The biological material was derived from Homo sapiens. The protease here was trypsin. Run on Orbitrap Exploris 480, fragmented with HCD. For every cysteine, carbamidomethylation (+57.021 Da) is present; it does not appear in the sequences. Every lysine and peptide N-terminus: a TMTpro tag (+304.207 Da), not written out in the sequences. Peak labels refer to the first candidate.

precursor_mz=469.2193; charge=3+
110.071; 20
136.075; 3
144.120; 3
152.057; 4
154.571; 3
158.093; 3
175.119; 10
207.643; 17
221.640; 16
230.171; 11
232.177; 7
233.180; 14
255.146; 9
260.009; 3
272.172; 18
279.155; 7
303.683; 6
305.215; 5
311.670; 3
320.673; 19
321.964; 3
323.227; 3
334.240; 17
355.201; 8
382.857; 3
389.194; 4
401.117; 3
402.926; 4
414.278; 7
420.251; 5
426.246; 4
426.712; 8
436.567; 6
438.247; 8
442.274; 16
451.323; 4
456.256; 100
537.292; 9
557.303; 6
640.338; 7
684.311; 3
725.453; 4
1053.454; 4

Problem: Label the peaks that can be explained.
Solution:
175.12	y1 +R
272.17	y2 +P
456.26	y4 +PS
442.27	b1 +H
221.64	b1++
557.30	b2 +D
279.16	b2++
158.09	y1-NH3
255.15	y2-NH3
438.25	y4-H2O
640.34	b3-H3PO4
320.67	b3-H3PO4++
426.71	b5-H3PO4++
414.28	a1
110.07	immonium H
305.22	intact tag

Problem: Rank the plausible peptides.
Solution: HDT[+79.9663]PDPSPR
Est. probability: 0.99

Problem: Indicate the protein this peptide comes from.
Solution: BUD13 homolog (BUD13, Q9BRD0), residues 145 to 153.

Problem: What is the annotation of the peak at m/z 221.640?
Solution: m/z 221.640 is labelled b1++, which refers to the first residue (H), charge 2+.

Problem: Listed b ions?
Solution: b1 and b2.